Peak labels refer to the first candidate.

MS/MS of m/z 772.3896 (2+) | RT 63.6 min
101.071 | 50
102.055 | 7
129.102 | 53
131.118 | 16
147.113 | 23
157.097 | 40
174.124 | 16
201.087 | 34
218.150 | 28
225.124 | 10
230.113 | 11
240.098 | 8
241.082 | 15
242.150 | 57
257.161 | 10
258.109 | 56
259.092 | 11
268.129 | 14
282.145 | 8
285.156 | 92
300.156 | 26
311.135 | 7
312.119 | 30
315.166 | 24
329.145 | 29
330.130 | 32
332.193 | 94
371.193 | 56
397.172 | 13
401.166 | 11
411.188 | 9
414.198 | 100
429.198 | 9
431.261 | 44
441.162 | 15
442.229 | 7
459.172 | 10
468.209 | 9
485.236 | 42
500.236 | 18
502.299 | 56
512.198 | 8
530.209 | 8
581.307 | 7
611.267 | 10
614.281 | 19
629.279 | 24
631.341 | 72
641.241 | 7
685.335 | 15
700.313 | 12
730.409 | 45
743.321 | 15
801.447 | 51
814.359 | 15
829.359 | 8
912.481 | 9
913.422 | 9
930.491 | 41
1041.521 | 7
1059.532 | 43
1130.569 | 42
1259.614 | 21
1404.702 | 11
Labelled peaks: imm Q = 101.071, imm E = 102.055, a1 = 129.102, y1 = 147.113, b1 = 157.097, EA internal = 201.087, y2 = 218.150, QE-28 internal = 230.113, QE-18 internal = 240.098, EE-18 internal = 241.082, a2 = 257.161, QE internal = 258.109, EE internal = 259.092, b2-17 = 268.129, EAV-18 internal = 282.145, b2 = 285.156, EAV internal = 300.156, QEA-18 internal = 311.135, EAE-18 internal = 312.119, y3-17 = 315.166, QEA internal = 329.145, EAE internal = 330.130, y3 = 332.193, AVEA internal = 371.193, b3-17 = 397.172, AEEA internal = 401.166, b3 = 414.198, EEAV internal = 429.198, y4 = 431.261, EAEE internal = 459.172, b4-17 = 468.209, b4 = 485.236, y5 = 502.299, b5 = 614.281, y6 = 631.341, y13-18^2+ = 685.335, y7 = 730.409, b6 = 743.321, y8 = 801.447, b7 = 814.359, y9-18 = 912.481, b8 = 913.422, y9 = 930.491, y10-18 = 1041.521, y10 = 1059.532, y11 = 1130.569, y12 = 1259.614
Interpretation: [Carbamyl]-LQEAEEAVEAVNAK
Estimated probability: 0.99
Modifications: carbamylation on the N-terminus | Molecular formula: C64H106N18O26 | Theoretical neutral mass: 1542.7526 Da | Error: +7.8 ppm | Matched intensity: 86% | Protein match: Myosin-7 (MYH7, P12883) | Location: 1397-1410 | Species: Homo sapiens | Measured neutral mass: 1542.765 Da | Stretches of unproven order: none

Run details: Sample species: Homo sapiens. The digest was prepared with trypsin. Fragmented by HCD.